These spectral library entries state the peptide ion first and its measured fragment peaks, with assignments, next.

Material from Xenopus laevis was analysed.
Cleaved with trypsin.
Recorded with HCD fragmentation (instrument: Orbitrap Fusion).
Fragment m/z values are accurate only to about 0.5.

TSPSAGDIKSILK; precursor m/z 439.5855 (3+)
[129.03,100] = y1-H2O
[130.04,35]
[136.11,28]
[147.10,46] = y1
[157.08,33]
[161.04,52] = a2
[201.07,13]
[226.08,23]
[227.06,23]
[230.13,13]
[244.12,55]
[260.22,21] = y2
[331.13,14]
[341.12,12]
[351.27,41] = y6(2+)
[376.77,18]
[391.97,12]
[395.13,12]
[428.16,25]
[432.86,46]
[473.01,25] = y9(2+) or b10(2+)
[480.57,27]
[516.47,23] = y10(2+)
[536.41,13]
[537.30,32]
[565.02,14] = y11(2+)
[571.13,11]
[588.36,16] = y5
[600.29,12]
[601.24,13]
[657.00,18]
[671.48,17]
[680.37,10]
[684.39,9]
[701.46,7] = y6
[756.22,6]
[766.45,10]
[772.35,5]
[775.39,9]
[784.34,5]
[803.37,5]
[816.38,6] = y7
[817.29,5]
[873.40,13] = y8
[874.42,14]
[886.37,5]
[913.49,3]
[915.15,3]
[944.56,11] = y9 or b10
[945.46,6]
[946.64,4]
[967.51,3]
[1016.05,2]
[1031.44,15] = y10
[1032.55,7] = y10+i
[1033.61,5]
[1042.45,3]
[1073.30,2]
[1116.25,1]
P(correct): 99%

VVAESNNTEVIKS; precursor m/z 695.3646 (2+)
[129.09,29]
[130.14,6]
[136.08,6]
[171.08,100] = a2
[172.11,9]
[199.08,59] = b2
[200.10,6]
[201.12,7]
[234.21,28] = y2
[242.17,6] = a3
[249.09,8]
[270.14,12] = b3
[300.01,3]
[330.25,4]
[347.12,11] = y3
[369.06,2]
[371.20,5] = a4
[399.24,4] = b4
[444.20,2]
[446.24,8] = y4
[447.25,5]
[455.27,3]
[468.44,3]
[479.66,3]
[523.83,4]
[528.15,5]
[529.12,5]
[558.16,3] = y5-NH3
[576.26,4]
[587.37,4]
[627.20,7]
[628.18,8]
[645.09,6]
[676.30,7] = y6
[703.11,4]
[729.05,4]
[740.22,3]
[756.24,3]
[774.28,3]
[798.91,3]
[810.40,4]
[827.24,5]
[828.24,8]
[845.29,7]
[846.30,4]
[896.25,3]
[904.40,10] = y8
[905.43,6] = y8+i
[927.20,4]
[941.31,4]
[991.41,30] = y9
[992.48,18] = y9+i
[1009.18,2]
[1026.39,3] = b10-NH3
[1057.35,2]
[1103.37,5] = y10-NH3
[1120.42,16] = y10
[1121.41,17]
[1174.42,6] = y11-NH3
[1191.48,66] = y11
[1192.47,58] = y11+i
[1209.34,2]
[1290.62,4] = y12
[1291.56,5]
P(correct): 99%

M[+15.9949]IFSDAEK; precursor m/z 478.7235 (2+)
[129.05,60] = y1-H2O
[130.03,36]
[136.07,34]
[147.12,36] = y1
[169.13,50]
[175.07,19]
[201.11,13]
[233.07,100] = a2
[234.12,17]
[253.00,13]
[258.12,17] = y2-H2O
[261.05,14] = b2
[301.17,13]
[316.01,10]
[347.19,29] = y3
[348.15,9]
[350.01,15]
[388.96,9]
[410.27,12]
[446.75,40]
[462.15,13] = y4
[472.49,11]
[522.19,8]
[531.16,14] = y5-H2O
[544.15,9]
[549.07,30] = y5
[550.07,15] = y5+i
[599.31,8]
[600.08,8]
[630.01,11]
[657.42,7]
[672.25,7]
[696.19,59] = y6
[697.16,34] = y6+i
[701.17,5]
[706.12,6]
[728.46,4]
[729.26,9]
[730.42,4]
[753.19,4]
[802.38,5]
[809.21,9] = y7
[810.18,12] = b7
[819.34,24]
[820.31,21]
[858.43,5]
[902.26,2]
[905.35,2]
[917.29,13]
[918.51,2]
[931.25,2]
[951.27,2]
P(correct): 99%